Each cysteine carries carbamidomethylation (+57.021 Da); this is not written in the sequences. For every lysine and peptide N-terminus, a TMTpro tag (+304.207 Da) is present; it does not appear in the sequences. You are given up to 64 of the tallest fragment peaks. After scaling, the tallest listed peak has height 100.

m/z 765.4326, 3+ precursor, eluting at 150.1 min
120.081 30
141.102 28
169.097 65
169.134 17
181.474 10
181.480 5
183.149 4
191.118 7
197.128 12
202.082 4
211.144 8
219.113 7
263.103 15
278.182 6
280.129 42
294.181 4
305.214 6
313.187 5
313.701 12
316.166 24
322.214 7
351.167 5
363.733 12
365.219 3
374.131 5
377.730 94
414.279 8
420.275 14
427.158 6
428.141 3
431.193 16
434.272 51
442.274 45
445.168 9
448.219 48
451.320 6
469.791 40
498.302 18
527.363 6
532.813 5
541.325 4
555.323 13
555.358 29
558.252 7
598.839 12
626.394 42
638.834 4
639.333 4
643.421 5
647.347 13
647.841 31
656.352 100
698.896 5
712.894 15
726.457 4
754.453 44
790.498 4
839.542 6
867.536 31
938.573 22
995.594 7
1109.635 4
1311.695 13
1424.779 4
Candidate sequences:
#1 HIAQLAGNSDLILPVPAFN (near certain)
Monoisotopic mass: 2293.2755 Da
Backbone bonds with an ion: 14 of 18
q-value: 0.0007
Neutral mass: 2293.276 Da
Order taken from the database: I12-V15, F18-N19
Annotated peaks: 280.129 y2 +FN | 351.167 y3 +A | 448.219 y4 +P | 442.274 b1 +H | 555.358 b2 +I | 278.182 b2(2+) | 626.394 b3 +A | 313.701 b3(2+) | 754.453 b4 +Q | 377.730 b4(2+) | 867.536 b5 +L | 434.272 b5(2+) | 938.573 b6 +A | 469.791 b6(2+) | 995.594 b7 +G | 498.302 b7(2+) | 1109.635 b8 +N | 555.323 b8(2+) | 598.839 b9(2+) +S | 1311.695 b10 +D | 656.352 b10(2+) | 1424.779 b11 +L | 712.894 b11(2+) | 263.103 y2-NH3 | 431.193 y4-NH3 | 647.347 b10-H2O(2+) | 647.841 b10-NH3(2+) | 414.279 a1 | 527.363 a2 | 726.457 a4 | 839.542 a5 | 141.102 internal PA-CO | 169.097 internal PA | 169.134 internal PV-CO | 183.149 internal LP-CO | 191.118 internal AF-CO | 197.128 internal PV | 202.082 internal NS | 211.144 internal LP | 219.113 internal AF | 294.181 internal PVP | 313.187 internal IAQ | 316.166 internal PAF | 365.219 internal PVPA | 374.131 internal GNSD | 120.081 imm(F) | 305.214 cleaved tag

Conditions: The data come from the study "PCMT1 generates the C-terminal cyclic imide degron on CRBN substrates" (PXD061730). Organisms in this study: Homo sapiens and Mus musculus. The sample: run type: fraction series; material: hippocampus; tmt channels: wild type and Crbn knockout mice (4 each); fraction: 10. Protease: trypsin. Peptides were fragmented with HCD and the spectra were recorded on Orbitrap Eclipse.